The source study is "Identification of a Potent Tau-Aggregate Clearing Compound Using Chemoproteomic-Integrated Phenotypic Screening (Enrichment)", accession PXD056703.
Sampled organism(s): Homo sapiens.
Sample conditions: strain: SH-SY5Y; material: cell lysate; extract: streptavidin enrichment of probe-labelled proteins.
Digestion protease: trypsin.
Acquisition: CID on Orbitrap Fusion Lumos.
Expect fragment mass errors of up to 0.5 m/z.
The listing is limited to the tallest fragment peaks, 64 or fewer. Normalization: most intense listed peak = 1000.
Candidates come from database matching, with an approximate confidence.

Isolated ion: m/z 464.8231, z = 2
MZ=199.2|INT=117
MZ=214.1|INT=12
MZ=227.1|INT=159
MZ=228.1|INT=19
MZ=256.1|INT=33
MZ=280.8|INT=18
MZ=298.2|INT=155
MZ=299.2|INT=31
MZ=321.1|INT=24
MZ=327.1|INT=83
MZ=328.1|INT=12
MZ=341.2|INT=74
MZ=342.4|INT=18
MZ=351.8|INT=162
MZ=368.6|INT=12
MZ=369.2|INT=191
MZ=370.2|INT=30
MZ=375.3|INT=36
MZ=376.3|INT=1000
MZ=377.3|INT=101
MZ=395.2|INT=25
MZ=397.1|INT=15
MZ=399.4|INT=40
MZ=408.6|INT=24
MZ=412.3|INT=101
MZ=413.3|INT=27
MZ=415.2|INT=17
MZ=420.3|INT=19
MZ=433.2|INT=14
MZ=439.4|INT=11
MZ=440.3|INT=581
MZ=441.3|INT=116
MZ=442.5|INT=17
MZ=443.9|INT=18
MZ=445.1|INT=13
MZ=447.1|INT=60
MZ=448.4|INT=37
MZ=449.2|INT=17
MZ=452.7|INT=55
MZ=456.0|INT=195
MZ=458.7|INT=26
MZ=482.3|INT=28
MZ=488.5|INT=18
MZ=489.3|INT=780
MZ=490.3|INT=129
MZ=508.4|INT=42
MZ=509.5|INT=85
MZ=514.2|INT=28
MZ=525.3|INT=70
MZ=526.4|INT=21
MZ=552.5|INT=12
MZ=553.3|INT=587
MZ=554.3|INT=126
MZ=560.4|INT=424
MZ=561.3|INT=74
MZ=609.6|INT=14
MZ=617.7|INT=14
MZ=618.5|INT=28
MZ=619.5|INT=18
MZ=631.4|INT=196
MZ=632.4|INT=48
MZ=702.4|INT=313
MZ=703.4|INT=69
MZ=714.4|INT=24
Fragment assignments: [(199.2, "a2"), (227.1, "b2"), (298.2, "b3"), (341.2, "a4"), (351.8, "y5^2"), (369.2, "b4"), (370.2, "b4+i"), (376.3, "y1"), (377.3, "y1+i"), (412.3, "a5"), (440.3, "b5"), (441.3, "b5+i"), (456.0, "precursor-H2O^2"), (489.3, "y2"), (490.3, "y2+i"), (525.3, "a6"), (553.3, "b6"), (554.3, "b6+i"), (560.4, "y3"), (561.3, "y3+i"), (631.4, "y4"), (632.4, "y4+i"), (702.4, "y5"), (703.4, "y5+i")]
Proposed peptide: LLAAALK(tmt), 99%
Elemental formula: C41[13C]4H82N9[15N]O10
Calculated mass: 927.6320 Da
Mass error: -0.4 ppm
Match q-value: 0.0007
Measured neutral mass: 927.632 Da